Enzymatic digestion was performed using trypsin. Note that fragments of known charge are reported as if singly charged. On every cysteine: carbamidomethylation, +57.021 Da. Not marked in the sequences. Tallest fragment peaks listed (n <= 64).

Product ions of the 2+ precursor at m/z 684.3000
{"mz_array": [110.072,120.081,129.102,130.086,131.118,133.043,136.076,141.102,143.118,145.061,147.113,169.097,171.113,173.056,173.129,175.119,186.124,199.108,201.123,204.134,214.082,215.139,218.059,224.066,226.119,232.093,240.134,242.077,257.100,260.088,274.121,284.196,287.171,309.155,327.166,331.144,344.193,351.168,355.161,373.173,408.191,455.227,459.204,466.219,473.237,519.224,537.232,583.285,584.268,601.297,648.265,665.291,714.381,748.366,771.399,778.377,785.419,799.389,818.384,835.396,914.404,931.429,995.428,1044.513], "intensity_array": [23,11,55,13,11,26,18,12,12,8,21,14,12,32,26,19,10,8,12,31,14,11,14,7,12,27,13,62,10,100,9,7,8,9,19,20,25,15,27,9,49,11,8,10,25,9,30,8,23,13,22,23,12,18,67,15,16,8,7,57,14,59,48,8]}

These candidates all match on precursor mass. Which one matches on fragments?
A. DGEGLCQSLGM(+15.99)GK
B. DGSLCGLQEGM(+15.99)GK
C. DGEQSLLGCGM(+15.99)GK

Selected: B, DGSLCGLQEGM(+15.99)GK. The b and y ions that match come to 5 for A, 12 for B and 5 for C.

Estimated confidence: confident, 99%
Peak identities: y1-H2O 129.102, y1-NH3 130.086, C(cam) immonium 133.043, GL-CO internal 143.118, a2 145.061, y1 147.113, GL internal 171.113, b2 173.056, SL-CO internal 173.129, y2-H2O 186.124, SL internal 201.123, y2 204.134, CG internal 218.059, a3 232.093, b3-H2O 242.077, b3 260.088, LC internal 274.121, y3-CH4SO 287.171, LCG internal 331.144, y4-CH4SO 344.193, y3 351.168, b4-H2O 355.161, b4 373.173, y4 408.191, CGLQ internal 459.204, y5-CH4SO 473.237, y5-H2O 519.224, y5 537.232, y6-CH4SO 601.297, y6-NH3 648.265, y6 665.291, y7-CH4SO 714.381, y8-CH4SO 771.399, y7 778.377, y8 835.396, y9-CH4SO 931.429, y9 995.428, y10-CH4SO 1044.513